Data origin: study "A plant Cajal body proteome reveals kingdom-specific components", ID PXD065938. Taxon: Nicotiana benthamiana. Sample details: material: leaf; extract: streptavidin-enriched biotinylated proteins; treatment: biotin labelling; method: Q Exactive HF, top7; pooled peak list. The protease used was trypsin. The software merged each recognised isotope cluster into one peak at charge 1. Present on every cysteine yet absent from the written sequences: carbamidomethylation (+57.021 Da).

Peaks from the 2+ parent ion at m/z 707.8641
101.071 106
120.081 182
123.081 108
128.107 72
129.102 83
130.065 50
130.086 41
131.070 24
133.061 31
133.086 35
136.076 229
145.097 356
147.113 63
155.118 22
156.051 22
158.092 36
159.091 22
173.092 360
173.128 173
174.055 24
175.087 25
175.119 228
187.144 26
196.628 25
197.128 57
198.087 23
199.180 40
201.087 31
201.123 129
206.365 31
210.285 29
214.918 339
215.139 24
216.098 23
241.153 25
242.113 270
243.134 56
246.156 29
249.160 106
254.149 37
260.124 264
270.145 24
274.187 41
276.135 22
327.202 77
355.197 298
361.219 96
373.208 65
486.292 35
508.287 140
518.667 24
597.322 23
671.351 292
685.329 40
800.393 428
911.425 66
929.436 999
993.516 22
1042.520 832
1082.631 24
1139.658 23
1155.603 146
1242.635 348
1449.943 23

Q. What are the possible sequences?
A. TASLLEEYFSVR [0.99]

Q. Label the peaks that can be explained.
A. y1 175.12, y2 274.19, y3 361.22, y4 508.29, y5 671.35, y6 800.39, y7 929.44, y8 1042.52, y9 1155.60, y10 1242.64, b2 173.09, b3 260.12, b4 373.21, b5 486.29, y1-NH3 158.09, y7-H2O 911.43, b3-H2O 242.11, b4-H2O 355.20, b6-H2O 597.32, a2 145.10, int. SL-CO 173.13, int. SL 201.12, int. LE-CO 215.14, int. LE 243.13, imm F 120.08, imm Y 136.08